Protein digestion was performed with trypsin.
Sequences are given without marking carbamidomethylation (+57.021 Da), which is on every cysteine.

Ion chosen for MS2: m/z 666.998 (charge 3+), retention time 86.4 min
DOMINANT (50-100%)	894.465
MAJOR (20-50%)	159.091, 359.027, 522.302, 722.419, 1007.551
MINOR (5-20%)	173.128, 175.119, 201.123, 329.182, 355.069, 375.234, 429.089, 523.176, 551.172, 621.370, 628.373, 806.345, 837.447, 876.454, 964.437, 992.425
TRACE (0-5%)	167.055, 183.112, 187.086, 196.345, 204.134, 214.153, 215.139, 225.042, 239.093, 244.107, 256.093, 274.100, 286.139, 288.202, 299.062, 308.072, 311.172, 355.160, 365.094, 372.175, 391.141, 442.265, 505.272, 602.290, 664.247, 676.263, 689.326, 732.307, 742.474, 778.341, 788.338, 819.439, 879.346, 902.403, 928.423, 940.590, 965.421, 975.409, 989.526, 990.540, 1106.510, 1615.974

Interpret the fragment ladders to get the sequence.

The uncharged mass of the precursor at m/z 666.998 (3+) is 1997.972 Da.

Starting from water plus a proton (19.018), the y series reads from the C-terminus:
y1 175.119: +156.101 = R
y2 288.202: +113.083 = L/I
y3 375.234: +87.032 = S
y4 522.302: +147.068 = F
y5 621.370: +99.068 = V
y6 722.419: +101.049 = T
y7 837.447: +115.028 = D
y8 894.465: +57.018 = G
y9 1007.551: +113.086 = L/I
MH+ exceeds the last y ion by 991.43, corresponding to residues left unassigned

b series, N-terminal end first, starting from the mass of a proton (1.007):
b2 201.123: +200.116 = a mass that would fit L/I + S, or T + V
b3 329.182: +128.059 = Q
b4 442.265: +113.083 = L/I
b5 602.290: +160.025 = C(+57.02)
b7 806.345: +204.055 = a mass that would fit G + M(+15.99)
b8 992.425: +186.080 = W

Sequence with mass gaps: [gap 200.116]QLC[gap 204.055]WLGDTVFSLR. Leu and Ile weigh the same, so both are written L.

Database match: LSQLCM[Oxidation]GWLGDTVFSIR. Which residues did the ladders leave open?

200.116 = LS (calculated 200.116)
204.055 = M[Oxidation]G (calculated 204.057)
Calculated mass 1997.970 Da; observed 1997.972 Da.

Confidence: 0.99
Identified fragments: imm W 159.091 | a2 173.128 | y1 175.119 | b2-18 183.112 | b2 201.123 | internal-GW 244.107 | internal-GDT-18 256.093 | internal-GDT 274.100 | internal-LGD 286.139 | y2 288.202 | internal-CM[Oxidation] 308.072 | b3-18 311.172 | b3 329.182 | internal-CM[Oxidation]G 365.094 | y3 375.234 | internal-M[Oxidation]GW 391.141 | b4 442.265 | y4-17 505.272 | y4 522.302 | internal-CM[Oxidation]GW 551.172 | b5 602.290 | y5 621.370 | y6 722.419 | b6-17 732.307 | b7-18 788.338 | b7 806.345 | y7-18 819.439 | y7 837.447 | y8-18 876.454 | y8 894.465 | a8 964.437 | b8-17 975.409 | b8 992.425 | y9 1007.551